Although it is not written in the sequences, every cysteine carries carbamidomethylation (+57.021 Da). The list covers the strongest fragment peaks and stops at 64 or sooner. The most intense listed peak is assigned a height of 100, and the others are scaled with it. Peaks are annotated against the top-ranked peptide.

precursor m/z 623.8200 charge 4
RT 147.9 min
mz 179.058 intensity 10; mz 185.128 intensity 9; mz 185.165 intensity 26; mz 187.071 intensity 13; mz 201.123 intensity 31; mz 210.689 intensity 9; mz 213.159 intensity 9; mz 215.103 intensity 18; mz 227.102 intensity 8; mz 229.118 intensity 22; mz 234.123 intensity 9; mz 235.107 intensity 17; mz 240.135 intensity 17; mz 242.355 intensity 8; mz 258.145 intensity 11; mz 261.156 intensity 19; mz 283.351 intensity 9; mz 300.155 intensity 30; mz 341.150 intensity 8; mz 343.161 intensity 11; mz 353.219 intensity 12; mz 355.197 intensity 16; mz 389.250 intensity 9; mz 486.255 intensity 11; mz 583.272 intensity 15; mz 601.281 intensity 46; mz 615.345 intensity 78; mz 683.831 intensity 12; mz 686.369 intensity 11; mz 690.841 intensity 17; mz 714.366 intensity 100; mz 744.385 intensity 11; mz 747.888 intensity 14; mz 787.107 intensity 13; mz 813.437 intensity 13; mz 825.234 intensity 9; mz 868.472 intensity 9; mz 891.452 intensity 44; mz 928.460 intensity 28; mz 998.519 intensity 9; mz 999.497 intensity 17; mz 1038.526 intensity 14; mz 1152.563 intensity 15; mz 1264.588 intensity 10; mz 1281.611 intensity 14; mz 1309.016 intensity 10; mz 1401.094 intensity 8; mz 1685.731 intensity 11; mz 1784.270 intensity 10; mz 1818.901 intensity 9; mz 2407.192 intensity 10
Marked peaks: 185.128 -> AI internal, 185.165 -> LV-CO internal, 187.071 -> DA internal, 201.123 -> LD-CO internal, 213.159 -> LV internal, 215.103 -> VD internal, 227.102 -> EP internal, 229.118 -> LD internal, 240.135 -> b2-H2O+, 258.145 -> b2+, 261.156 -> y2+, 300.155 -> DAI internal, 343.161 -> VEN internal, 353.219 -> b3-H2O+, 355.197 -> PEK internal, 389.250 -> y3+, 486.255 -> b4+, 583.272 -> b5-H2O+, 601.281 -> b5+, 615.345 -> y5+, 686.369 -> a6+, 690.841 -> y11++, 714.366 -> b6+, 744.385 -> y6+, 813.437 -> b7+, 891.452 -> y7+, 928.460 -> b8+, 999.497 -> b9+, 1038.526 -> y8+, 1152.563 -> y9+, 1264.588 -> y10-NH3+, 1281.611 -> y10+
Best candidate: KELDDLVDAIVENFFEPEKNK (high)
Modified residues: none; Formula: C112H174N26O38; Theoretical neutral mass: 2491.2482 Da; Mass error: +1.1 ppm; Share of listed intensity explained: 79%; Bond coverage: 16 of 20; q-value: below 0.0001; Protein: Phosphoglucomutase 2 (pgm2, A0A8C4IV70); Protein's organism: Dicentrarchus labrax; Observed mass: 2491.251 Da; Order taken from the database: K1-E2, L3-D4, P17-E18, N20-K21

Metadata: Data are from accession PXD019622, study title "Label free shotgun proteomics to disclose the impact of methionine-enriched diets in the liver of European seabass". Biological source: Dicentrarchus labrax. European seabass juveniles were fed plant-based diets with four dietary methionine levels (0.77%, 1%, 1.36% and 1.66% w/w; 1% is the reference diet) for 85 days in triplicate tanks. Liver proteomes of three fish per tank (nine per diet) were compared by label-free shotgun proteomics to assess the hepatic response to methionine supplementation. Recorded for this sample: material: liver; time: 85 days of feeding. Digested with trypsin. The mass spectrometer was Q Exactive.